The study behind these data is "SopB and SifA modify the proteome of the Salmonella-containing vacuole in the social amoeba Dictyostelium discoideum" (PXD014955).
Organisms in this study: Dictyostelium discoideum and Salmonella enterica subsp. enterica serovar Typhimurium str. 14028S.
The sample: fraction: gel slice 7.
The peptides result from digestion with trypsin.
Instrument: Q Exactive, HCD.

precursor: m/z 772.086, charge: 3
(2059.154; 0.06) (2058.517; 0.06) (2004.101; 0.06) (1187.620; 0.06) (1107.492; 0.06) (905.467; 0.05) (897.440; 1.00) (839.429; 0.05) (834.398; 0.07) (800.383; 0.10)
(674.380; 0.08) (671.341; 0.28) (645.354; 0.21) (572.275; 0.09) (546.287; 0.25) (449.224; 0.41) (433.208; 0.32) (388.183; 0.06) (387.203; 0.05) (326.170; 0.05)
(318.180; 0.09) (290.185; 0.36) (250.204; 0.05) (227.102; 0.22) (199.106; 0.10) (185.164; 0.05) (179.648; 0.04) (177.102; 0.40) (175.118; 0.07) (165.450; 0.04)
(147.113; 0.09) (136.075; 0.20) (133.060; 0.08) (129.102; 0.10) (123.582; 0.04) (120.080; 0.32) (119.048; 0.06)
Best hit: [Carbamidomethyl]-FLDIVKPFTSLVPEVGQPDR - likely
Fragment annotation: [(175.118, "y1"), (387.203, "y3"), (572.275, "y5"), (671.341, "y6"), (800.383, "y7"), (897.440, "y8"), (449.224, "y8(2+)"), (318.180, "b2"), (433.208, "b3"), (546.287, "b4"), (645.354, "b5"), (177.102, "a1"), (290.185, "a2"), (199.106, "PE-CO internal"), (227.102, "PE internal"), (326.170, "VPE internal"), (120.080, "imm(F)")]